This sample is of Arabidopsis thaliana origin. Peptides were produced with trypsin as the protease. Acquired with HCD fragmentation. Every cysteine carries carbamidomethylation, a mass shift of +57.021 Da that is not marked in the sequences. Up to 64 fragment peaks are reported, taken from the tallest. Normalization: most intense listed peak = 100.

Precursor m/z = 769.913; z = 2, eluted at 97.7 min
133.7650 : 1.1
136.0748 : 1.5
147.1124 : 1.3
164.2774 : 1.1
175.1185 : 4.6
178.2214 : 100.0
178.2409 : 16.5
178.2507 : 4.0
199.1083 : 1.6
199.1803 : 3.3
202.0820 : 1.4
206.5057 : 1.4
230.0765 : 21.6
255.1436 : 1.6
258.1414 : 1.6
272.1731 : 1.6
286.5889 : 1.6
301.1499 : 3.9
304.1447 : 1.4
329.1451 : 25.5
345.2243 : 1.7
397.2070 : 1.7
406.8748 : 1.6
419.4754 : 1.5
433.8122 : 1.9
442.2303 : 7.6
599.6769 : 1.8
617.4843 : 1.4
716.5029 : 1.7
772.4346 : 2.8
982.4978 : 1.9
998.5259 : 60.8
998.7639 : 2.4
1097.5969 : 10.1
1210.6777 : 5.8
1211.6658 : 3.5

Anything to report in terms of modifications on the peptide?
None.

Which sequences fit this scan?
DNVLVPEIANEVAR
Match probability: 99%

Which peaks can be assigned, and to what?
y1: 175.1185
a2: 202.0820
b2: 230.0765
a3: 301.1499
b3: 329.1451
y3: 345.2243
b4: 442.2303
y7: 772.4346
y9: 998.5259
y10: 1097.5969
y11: 1210.6777

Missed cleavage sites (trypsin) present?
None.

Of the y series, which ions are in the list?
y1, y3, y7, y9, y10 and y11.

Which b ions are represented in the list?
b2, b3 and b4.

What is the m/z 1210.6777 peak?
The identity of the m/z 1210.6777 peak is y11: the last 11 residues (LVPEIANEVAR), charge 1+.